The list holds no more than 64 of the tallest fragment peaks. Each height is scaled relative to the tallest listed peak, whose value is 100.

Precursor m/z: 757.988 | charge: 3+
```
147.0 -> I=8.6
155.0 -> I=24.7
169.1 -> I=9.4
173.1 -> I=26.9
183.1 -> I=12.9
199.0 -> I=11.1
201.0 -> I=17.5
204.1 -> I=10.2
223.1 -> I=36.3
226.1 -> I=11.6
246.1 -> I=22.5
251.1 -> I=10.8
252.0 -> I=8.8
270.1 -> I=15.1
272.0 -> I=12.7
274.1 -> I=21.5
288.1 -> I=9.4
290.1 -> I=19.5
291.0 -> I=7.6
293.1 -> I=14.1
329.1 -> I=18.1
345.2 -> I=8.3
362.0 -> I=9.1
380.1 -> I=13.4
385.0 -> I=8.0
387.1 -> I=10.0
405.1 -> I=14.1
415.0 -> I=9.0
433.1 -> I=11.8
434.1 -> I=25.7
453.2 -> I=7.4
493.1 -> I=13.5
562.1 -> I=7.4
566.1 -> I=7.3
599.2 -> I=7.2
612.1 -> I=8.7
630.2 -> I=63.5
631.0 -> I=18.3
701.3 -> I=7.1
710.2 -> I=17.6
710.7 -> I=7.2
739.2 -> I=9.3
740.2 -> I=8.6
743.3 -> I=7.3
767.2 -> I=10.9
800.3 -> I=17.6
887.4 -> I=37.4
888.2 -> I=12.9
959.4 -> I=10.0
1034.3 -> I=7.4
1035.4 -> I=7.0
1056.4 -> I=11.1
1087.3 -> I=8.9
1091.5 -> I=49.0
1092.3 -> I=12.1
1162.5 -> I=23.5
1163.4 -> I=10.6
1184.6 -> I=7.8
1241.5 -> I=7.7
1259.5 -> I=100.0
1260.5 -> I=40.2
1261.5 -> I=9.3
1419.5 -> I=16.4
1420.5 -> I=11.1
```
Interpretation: EASYEC[Carbamidomethyl]LC[Carbamidomethyl]PAGFSGLHC[Carbamidomethyl]E[Carbamidomethyl]K
Confidence in the match: low
Alternative assignments: EASYEC[Carbamidomethyl]LC[Carbamidomethyl]PAGFSGLH[Carbamidomethyl]C[Carbamidomethyl]EK, very low; EASYEC[Carbamidomethyl]LC[Carbamidomethyl]PAGFSGLHC[Carbamidomethyl]EK[Carbamidomethyl], very low
Localization is not certain.
Precursor neutral mass: 2270.942 Da
Peaks accounted for (best match): y11 = 1259.5, y4 = 630.2, y9 = 1091.5, y11 13C = 1260.5, y7 = 887.4, a2 = 173.1, y10 = 1162.5, y12²⁺ = 710.2, y6 = 800.3, b2 = 201.0, y12 = 1419.5, b3-H2O = 270.1, y3 = 493.1, b2-H2O = 183.1, y7 13C = 888.2, y9 13C = 1092.3, b4-H2O = 433.1, y12 13C = 1420.5, y13²⁺ = 767.2, b3 = 288.1, y4-H2O = 612.1, y1 = 147.0, y11-H2O = 1241.5, y8 = 1034.3, b5-H2O = 562.1, y5 = 743.3, y12-H2O²⁺ = 701.3

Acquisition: The sample was digested using trypsin. Fragmentation method: HCD. Fragment tolerance: 0.5 m/z.